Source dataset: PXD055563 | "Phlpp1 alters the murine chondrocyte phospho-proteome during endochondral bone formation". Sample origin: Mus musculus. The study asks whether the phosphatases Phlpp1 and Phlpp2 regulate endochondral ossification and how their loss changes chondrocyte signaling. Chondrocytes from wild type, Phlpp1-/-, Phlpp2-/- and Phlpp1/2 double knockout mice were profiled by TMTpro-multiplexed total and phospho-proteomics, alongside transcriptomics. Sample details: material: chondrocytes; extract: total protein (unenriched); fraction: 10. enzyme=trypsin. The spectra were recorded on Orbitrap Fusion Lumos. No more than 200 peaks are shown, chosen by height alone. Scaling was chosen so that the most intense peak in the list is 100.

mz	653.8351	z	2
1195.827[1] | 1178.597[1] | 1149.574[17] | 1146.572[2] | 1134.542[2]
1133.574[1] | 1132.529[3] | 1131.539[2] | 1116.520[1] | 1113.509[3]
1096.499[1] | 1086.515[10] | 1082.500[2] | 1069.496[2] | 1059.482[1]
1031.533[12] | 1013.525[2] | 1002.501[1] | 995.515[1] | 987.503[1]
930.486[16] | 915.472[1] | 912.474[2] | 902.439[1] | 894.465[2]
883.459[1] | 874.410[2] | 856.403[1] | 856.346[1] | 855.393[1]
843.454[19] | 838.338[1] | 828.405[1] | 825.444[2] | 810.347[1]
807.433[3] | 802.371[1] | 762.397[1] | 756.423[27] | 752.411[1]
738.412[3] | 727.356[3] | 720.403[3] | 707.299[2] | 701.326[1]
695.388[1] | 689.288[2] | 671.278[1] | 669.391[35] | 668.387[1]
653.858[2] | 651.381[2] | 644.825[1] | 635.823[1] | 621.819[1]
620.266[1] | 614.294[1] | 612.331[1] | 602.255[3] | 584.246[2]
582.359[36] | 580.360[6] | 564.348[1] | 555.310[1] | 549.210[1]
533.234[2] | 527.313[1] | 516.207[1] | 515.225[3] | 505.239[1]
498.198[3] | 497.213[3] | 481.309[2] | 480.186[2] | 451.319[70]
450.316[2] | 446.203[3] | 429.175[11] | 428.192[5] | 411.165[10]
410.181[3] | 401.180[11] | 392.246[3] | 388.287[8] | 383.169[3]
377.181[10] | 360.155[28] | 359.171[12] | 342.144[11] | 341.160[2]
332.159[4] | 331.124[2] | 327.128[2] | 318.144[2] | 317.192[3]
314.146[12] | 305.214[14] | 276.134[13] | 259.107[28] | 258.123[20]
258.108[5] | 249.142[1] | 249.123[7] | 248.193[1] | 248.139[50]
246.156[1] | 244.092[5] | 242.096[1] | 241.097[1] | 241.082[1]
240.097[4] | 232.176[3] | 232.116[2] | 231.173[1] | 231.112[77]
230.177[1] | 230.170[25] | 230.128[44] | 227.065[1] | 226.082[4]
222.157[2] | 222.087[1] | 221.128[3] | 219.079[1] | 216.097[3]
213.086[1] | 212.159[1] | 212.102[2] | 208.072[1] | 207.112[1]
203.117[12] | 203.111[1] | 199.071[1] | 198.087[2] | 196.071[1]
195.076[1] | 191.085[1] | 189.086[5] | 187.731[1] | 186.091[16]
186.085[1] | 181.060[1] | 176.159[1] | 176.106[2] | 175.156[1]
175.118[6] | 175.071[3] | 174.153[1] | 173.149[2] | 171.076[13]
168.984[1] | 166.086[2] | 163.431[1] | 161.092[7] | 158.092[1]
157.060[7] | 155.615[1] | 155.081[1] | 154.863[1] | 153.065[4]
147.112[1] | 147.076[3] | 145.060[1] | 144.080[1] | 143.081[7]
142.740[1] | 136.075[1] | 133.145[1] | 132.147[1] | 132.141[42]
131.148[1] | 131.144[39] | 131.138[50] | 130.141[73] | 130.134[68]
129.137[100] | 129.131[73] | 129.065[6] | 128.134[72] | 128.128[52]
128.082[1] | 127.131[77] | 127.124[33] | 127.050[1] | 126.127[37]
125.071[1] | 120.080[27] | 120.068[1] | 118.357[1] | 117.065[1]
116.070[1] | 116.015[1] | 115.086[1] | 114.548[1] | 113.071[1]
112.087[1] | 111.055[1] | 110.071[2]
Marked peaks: 451.32 (y1), 582.36 (y2), 669.39 (y3), 756.42 (y4), 843.45 (y5), 930.49 (y6), 1031.53 (y7), 1178.60 (y8), 276.13 (b2), 377.18 (b3), 856.35 (b8), 564.35 (y2-H2O), 651.38 (y3-H2O), 738.41 (y4-H2O), 825.44 (y5-H2O), 912.47 (y6-H2O), 1013.53 (y7-H2O), 258.12 (b2-H2O), 259.11 (b2-NH3), 359.17 (b3-H2O), 360.16 (b3-NH3), 446.20 (b4-H2O), 533.23 (b5-H2O), 620.27 (b6-H2O), 707.30 (b7-H2O), 838.34 (b8-H2O), 248.14 (a2), 644.83 (parent-H2O++), 147.08 (int. SS-CO), 157.06 (int. SS-H2O), 161.09 (int. TS-CO), 171.08 (int. TS-H2O), 175.07 (int. SS), 189.09 (int. TS), 191.09 (int. SM-CO), 219.08 (int. SM), 221.13 (int. FT-CO), 231.11 (int. FT-H2O), 249.12 (int. FT), 120.08 (imm(F)), 305.21 (intact tag), 126.13 (tag reporter), 127.12 (tag reporter), 127.13 (tag reporter), 128.13 (tag reporter), 128.13 (tag reporter), 129.13 (tag reporter), 129.14 (tag reporter), 130.13 (tag reporter), 130.14 (tag reporter), 131.14 (tag reporter), 131.14 (tag reporter), 131.15 (tag reporter), 132.14 (tag reporter), 132.15 (tag reporter), 133.15 (tag reporter), 232.12 (int. FT-H2O 13C), 249.14 (a2 13C)
Sequences that fit:
#1 QFTSSSSMK(+304.21) 99%
Molecular formula: C49[13C]7H92N12[15N]2O19S; Matched intensity: 76%; Bond coverage: 8 of 8; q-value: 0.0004; Measured neutral mass: 1305.656 Da; Residues the ladder does not order: none